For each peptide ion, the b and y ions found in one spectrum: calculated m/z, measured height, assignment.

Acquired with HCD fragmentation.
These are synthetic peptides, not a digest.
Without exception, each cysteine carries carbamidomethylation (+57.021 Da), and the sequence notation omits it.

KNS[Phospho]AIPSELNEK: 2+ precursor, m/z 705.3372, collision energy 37
• 147.113 | 14 (y1)
• 243.145 | 29 (b2)
• 276.155 | 11 (y2)
• 390.198 | 26 (y3)
• 408.709 | 1 (y7^2)
• 410.144 | 2 (b3)
• 454.200 | 1 (b8^2)
• 503.282 | 17 (y4)
• 594.265 | 9 (b5)
• 632.325 | 7 (y5)
• 719.357 | 8 (y6)
• 816.410 | 100 (y7)
• 907.392 | 5 (b8)
• 929.494 | 10 (y8)
• 1000.531 | 7 (y9)
• 1020.476 | 2 (b9)

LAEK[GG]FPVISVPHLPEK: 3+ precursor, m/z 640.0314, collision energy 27
• 147.113 | 7 (y1)
• 185.128 | 15 (b2)
• 187.108 | 2 (y3^2)
• 314.171 | 3 (b3)
• 360.706 | 34 (y6^2)
• 373.208 | 19 (y3)
• 400.719 | 4 (b6^2)
• 410.240 | 3 (y7^2)
• 450.253 | 7 (b7^2)
• 453.756 | 5 (y8^2)
• 486.292 | 7 (y4)
• 506.795 | 3 (b8^2)
• 510.298 | 10 (y9^2)
• 550.311 | 4 (b9^2)
• 556.309 | 7 (b4)
• 608.358 | 11 (y11^2)
• 623.351 | 6 (y5)
• 681.893 | 15 (y12^2)
• 703.377 | 22 (b5)
• 716.901 | 2 (b12^2)
• 720.404 | 100 (y6)
• 773.443 | 2 (b13^2)
• 800.430 | 2 (b6)
• 802.962 | 6 (y13^2)
• 819.472 | 8 (y7)
• 867.483 | 10 (y14^2)
• 886.491 | 2 (b15^2)
• 899.499 | 26 (b7)
• 903.001 | 5 (y15^2)
• 906.504 | 41 (y8)
• 1012.583 | 5 (b8)
• 1019.588 | 22 (y9)
• 1099.615 | 7 (b9)
• 1198.683 | 3 (b10)
• 1215.710 | 8 (y11)

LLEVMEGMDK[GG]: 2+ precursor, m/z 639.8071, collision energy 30
• 227.175 | 100 (b2)
• 261.156 | 55 (y1)
• 356.218 | 56 (b3)
• 376.183 | 64 (y2)
• 455.286 | 14 (b4)
• 507.223 | 17 (y3)
• 564.245 | 57 (y4)
• 693.287 | 28 (y5)
• 824.328 | 70 (y6)
• 923.396 | 49 (y7)
• 1052.439 | 83 (y8)
• 1165.523 | 13 (y9)

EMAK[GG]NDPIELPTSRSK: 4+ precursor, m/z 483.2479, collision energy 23
• 147.113 | 1 (y1)
• 261.090 | 2 (b2)
• 338.193 | 16 (y6^2)
• 376.552 | 50 (y10^3)
• 394.735 | 5 (y7^2)
• 402.171 | 3 (b6^2)
• 414.894 | 3 (y11^3)
• 452.909 | 2 (y12^3)
• 459.256 | 35 (y8^2)
• 477.278 | 3 (y4)
• 515.798 | 21 (y9^2)
• 533.621 | 5 (y13^3)
• 557.300 | 12 (y14^3)
• 564.325 | 100 (y10^2)
• 600.981 | 2 (y15^3)
• 621.838 | 10 (y11^2)
• 675.378 | 18 (y6)
• 678.859 | 8 (y12^2)
• 788.462 | 3 (y7)
• 803.335 | 4 (b6)
• 917.505 | 4 (y8)

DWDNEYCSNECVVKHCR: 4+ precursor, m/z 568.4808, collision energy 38
• 175.119 | 100 (y1)
• 300.655 | 5 (y4^2)
• 302.114 | 29 (b2)
• 335.150 | 29 (y2)
• 350.190 | 5 (y5^2)
• 417.140 | 17 (b3)
• 472.209 | 62 (y3)
• 479.739 | 16 (y7^2)
• 531.183 | 11 (b4)
• 544.260 | 18 (y8^2)
• 600.303 | 58 (y4)
• 644.798 | 54 (y10^2)
• 660.226 | 33 (b5)
• 699.372 | 51 (y5)
• 724.813 | 23 (y11^2)
• 798.440 | 25 (y6)
• 958.471 | 19 (y7)
• 1087.514 | 10 (y8)